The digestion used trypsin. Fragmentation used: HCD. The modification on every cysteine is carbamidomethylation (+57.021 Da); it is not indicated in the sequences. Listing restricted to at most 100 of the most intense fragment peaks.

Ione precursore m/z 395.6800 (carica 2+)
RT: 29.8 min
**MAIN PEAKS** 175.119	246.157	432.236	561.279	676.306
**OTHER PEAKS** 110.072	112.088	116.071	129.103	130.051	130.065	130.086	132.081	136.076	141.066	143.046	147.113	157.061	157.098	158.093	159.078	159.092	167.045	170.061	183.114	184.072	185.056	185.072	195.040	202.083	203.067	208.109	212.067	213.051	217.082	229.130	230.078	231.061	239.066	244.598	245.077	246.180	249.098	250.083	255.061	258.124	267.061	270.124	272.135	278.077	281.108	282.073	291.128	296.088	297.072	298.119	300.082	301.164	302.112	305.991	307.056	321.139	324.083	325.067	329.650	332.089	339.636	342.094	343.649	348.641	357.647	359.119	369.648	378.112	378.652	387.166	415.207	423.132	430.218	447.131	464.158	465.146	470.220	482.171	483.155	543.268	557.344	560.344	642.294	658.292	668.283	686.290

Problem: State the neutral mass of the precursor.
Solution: Taking the proton mass 1.00728 off the m/z and then multiplying by 2 gives 789.345 Da.

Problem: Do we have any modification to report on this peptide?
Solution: The answer is no.

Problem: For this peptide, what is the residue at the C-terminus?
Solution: That is arginine (R).

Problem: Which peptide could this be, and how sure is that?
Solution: NDEWAR
Probability correct: 99%

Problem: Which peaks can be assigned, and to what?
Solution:
112.088  imm R-NH3
158.093  y1-NH3
159.092  imm W
175.119  y1
202.083  a2
212.067  b2-H2O
213.051  b2-NH3
217.082  internal DE-CO
229.130  y2-NH3
230.078  b2
245.077  internal DE
246.157  y2
258.124  internal WA
272.135  y4-H2O 2+
329.650  y5-H2O 2+
342.094  b3-NH3
359.119  b3
387.166  parent-NH3 2+
415.207  y3-NH3
432.236  y3
543.268  y4-H2O
561.279  y4
658.292  y5-H2O
676.306  y5

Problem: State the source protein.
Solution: Cytoplasmic dynein 1 intermediate chain 2 (DYNC1I2, Q13409), residues 608 to 613.

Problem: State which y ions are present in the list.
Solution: y1, y2, y3, y4 and y5.